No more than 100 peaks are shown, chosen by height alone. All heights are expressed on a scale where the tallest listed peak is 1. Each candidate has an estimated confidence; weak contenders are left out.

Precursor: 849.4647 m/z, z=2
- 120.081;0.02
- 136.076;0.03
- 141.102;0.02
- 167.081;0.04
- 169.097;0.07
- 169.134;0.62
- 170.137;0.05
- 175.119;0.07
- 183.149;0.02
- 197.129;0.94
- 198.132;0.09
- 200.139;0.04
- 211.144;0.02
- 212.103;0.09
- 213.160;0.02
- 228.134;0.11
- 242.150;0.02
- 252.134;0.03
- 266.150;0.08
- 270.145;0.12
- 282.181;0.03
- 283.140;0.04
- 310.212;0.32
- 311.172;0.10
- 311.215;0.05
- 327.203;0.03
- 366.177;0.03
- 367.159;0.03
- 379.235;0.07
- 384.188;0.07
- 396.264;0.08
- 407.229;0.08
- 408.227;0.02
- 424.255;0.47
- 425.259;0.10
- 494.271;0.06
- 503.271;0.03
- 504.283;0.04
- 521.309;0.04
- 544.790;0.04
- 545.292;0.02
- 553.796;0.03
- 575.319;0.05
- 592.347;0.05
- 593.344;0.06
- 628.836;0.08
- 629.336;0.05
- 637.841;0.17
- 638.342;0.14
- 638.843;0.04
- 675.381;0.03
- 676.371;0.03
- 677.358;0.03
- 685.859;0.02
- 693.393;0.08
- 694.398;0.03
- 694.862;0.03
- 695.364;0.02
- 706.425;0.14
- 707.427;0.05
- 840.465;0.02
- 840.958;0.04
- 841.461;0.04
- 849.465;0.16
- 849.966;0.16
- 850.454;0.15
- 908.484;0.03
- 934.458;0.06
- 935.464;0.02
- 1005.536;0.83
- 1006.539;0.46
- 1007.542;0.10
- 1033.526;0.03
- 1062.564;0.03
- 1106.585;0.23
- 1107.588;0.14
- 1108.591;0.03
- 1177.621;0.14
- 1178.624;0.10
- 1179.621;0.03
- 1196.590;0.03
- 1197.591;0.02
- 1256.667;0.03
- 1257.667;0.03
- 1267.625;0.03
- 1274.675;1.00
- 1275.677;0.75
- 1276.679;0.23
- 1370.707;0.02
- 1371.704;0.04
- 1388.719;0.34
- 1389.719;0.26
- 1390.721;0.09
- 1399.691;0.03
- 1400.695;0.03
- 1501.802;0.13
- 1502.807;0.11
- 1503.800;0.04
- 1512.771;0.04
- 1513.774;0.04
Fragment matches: 175.119 -> y1 +R, 494.271 -> y4 +GYV, 593.344 -> y5 +V, 706.425 -> y6 +I, 908.484 -> y8 +SD, 1005.536 -> y9 +P, 503.271 -> y9^2, 1106.585 -> y10 +T, 553.796 -> y10^2, 1177.621 -> y11 +A, 1274.675 -> y12 +P, 637.841 -> y12^2, 1388.719 -> y13 +N, 694.862 -> y13^2, 1501.802 -> y14 +I, 197.129 -> b2 +PV, 310.212 -> b3 +I, 424.255 -> b4 +N, 521.309 -> b5 +P, 592.347 -> b6 +A, 693.393 -> b7 +T, 544.790 -> y10-18^2, 1256.667 -> y12-18, 628.836 -> y12-18^2, 1370.707 -> y13-18, 685.859 -> y13-18^2, 407.229 -> b4-17, 504.283 -> b5-17, 575.319 -> b6-17, 675.381 -> b7-18, 676.371 -> b7-17, 169.134 -> a2, 396.264 -> a4, 840.465 -> precursor-18^2, 840.958 -> precursor-17^2, 849.465 -> precursor^2, 141.102 -> int(PA-28), 169.097 -> int(PA), 200.139 -> int(IN-28), 212.103 -> int(NP), 213.160 -> int(VI), 228.134 -> int(IN), 252.134 -> int(PAT-18), 270.145 -> int(PAT), 283.140 -> int(NPA), 327.203 -> int(VIN), 384.188 -> int(NPAT), 136.076 -> imm. Y, 170.137 -> a2 isotope, 198.132 -> b2 isotope, 311.215 -> b3 isotope, 408.227 -> b4-17 isotope, 425.259 -> b4 isotope, 545.292 -> y10-18^2 isotope, 629.336 -> y12-18^2 isotope, 638.342 -> y12^2 isotope, 638.843 -> y12^2 2nd isotope, 694.398 -> b7 isotope, 695.364 -> y13^2 isotope, 707.427 -> y6 isotope, 841.461 -> precursor-17^2 isotope, 849.966 -> precursor^2 isotope, 850.454 -> precursor^2 2nd isotope, 1006.539 -> y9 isotope, 1007.542 -> y9 2nd isotope, 1107.588 -> y10 isotope, 1108.591 -> y10 2nd isotope, 1178.624 -> y11 isotope, 1179.621 -> y11 2nd isotope, 1257.667 -> y12-18 isotope, 1275.677 -> y12 isotope, 1276.679 -> y12 2nd isotope, 1389.719 -> y13 isotope, 1390.721 -> y13 2nd isotope, 1502.807 -> y14 isotope, 1503.800 -> y14 2nd isotope
Best match: PVINPATPSDIVGYVR
P(correct): 99%
Mods: none
Share of listed intensity explained: 92%
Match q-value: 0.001
Order taken from the database: P1-V2, S9-D10, G13-V15

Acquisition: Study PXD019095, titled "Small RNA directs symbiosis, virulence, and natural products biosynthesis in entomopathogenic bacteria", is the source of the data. Species sampled: Photorhabdus laumondii. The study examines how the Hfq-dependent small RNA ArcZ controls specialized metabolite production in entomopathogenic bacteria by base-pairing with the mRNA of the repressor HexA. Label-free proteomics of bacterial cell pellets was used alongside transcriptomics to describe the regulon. Digestion was done with trypsin. The peptides were measured on Q Exactive.